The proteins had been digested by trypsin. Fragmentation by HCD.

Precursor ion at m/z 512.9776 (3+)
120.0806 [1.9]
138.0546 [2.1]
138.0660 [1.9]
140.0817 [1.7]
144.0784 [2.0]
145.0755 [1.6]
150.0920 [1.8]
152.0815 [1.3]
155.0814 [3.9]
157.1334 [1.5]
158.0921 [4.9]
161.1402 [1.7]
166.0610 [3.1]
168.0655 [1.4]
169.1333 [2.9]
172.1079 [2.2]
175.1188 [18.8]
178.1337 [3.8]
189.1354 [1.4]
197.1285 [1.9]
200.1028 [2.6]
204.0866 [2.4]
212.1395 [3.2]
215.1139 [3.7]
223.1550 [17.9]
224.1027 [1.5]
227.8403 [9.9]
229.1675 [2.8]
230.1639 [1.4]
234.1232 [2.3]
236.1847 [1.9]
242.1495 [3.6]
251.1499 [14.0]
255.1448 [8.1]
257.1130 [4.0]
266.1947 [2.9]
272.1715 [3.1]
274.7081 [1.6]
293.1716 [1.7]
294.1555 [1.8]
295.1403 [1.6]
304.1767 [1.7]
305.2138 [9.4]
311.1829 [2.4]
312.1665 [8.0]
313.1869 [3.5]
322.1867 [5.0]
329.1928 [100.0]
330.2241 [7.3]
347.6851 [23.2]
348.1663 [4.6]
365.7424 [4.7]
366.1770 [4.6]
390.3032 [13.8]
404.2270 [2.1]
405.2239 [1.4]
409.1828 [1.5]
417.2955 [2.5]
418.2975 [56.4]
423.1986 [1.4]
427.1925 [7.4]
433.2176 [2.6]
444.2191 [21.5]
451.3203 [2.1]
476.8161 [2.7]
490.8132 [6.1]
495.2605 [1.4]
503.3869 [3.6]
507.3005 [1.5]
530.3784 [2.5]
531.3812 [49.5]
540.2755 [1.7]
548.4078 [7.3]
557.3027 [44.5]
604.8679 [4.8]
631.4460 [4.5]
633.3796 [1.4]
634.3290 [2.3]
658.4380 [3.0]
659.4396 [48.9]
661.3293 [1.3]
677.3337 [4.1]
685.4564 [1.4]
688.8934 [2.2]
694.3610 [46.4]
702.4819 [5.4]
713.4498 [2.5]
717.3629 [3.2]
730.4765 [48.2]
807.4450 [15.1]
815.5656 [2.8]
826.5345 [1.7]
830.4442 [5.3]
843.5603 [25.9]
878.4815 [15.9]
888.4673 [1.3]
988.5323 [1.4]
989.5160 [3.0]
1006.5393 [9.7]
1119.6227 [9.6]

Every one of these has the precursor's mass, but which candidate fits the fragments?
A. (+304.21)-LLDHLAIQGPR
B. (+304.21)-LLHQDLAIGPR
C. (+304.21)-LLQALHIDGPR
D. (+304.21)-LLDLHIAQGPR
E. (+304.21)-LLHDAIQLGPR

Option C.

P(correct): 99%
Fragment ions: 329.1928 y3; 418.2975 b1; 531.3812 b2; 659.4396 b3; 730.4765 b4; 694.3610 y6; 557.3027 y5; 843.5603 b5; 347.6851 y6 2+; 444.2191 y4; 175.1188 y1; 223.1550 int LH-CO; 878.4815 y8; 807.4450 y7; 251.1499 int LH; 390.3032 a1; 1006.5393 y9; 1119.6227 y10; 305.2138 cleaved tag; 255.1448 y2-NH3; 312.1665 y3-NH3; 427.1925 y4-NH3; 490.8132 b6 2+; 702.4819 a4; 322.1867 int ALH; 158.0921 y1-NH3; 604.8679 b8 2+; 366.1770 int HID; 631.4460 a3; 677.3337 y6-NH3; 155.0814 int GP; 242.1495 int LQ; 503.3869 a2; 313.1869 int LQA; 272.1715 y2; 989.5160 y9-NH3; 815.5656 a5; 200.1028 int QA; 713.4498 b4-NH3; 311.1829 y3-H2O; 172.1079 int QA-CO; 404.2270 y7 2+; 826.5345 b5-NH3; 540.2755 y5-NH3; 507.3005 prec-NH3 3+; 495.2605 y9-NH3 2+; 633.3796 b9 2+; 423.1986 int HIDG; 988.5323 y9-H2O